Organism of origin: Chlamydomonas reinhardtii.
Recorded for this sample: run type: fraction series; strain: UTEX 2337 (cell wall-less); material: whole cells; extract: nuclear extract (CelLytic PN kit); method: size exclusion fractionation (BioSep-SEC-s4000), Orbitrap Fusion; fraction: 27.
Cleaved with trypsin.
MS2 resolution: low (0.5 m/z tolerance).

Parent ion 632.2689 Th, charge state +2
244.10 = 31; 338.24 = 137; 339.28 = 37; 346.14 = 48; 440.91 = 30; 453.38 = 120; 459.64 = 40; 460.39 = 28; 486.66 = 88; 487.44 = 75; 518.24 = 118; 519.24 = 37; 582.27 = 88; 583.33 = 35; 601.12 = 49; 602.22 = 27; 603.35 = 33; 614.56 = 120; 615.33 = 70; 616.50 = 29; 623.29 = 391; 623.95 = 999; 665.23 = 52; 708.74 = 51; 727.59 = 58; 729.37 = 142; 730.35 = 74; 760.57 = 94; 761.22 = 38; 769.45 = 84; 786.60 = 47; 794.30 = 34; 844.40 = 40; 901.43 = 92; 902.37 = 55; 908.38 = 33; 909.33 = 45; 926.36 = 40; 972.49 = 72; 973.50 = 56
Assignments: 338.24 (y2) | 346.14 (b3-NH3) | 453.38 (y3) | 486.66 (y8^2+) | 518.24 (b5-NH3) | 519.24 (b5-NH3 M+1) | 582.27 (y4) | 583.33 (y4 M+1) | 623.29 (parent-H2O^2+) | 665.23 (b6-NH3) | 729.37 (y5) | 730.35 (y5 M+1) | 794.30 (b7-NH3) | 844.40 (y6) | 901.43 (y7) | 902.37 (y7 M+1) | 908.38 (b8-H2O) | 909.33 (b8-NH3) | 926.36 (b8) | 972.49 (y8) | 973.50 (y8 M+1)
Rank 1: QYAGDFEDYR (0.99)
PTMs: none
Formula: C56H74N14O20
Mass error: +2.3 ppm
Share of listed intensity explained: 48%
Bond coverage: 7 of 9
Protein match: ABC transporter domain-containing protein (CHLRE_01g034950v5, A0A2K3E754)
Location: 717-726
Order not shown by the fragments: Q1-Y2, Y9-R10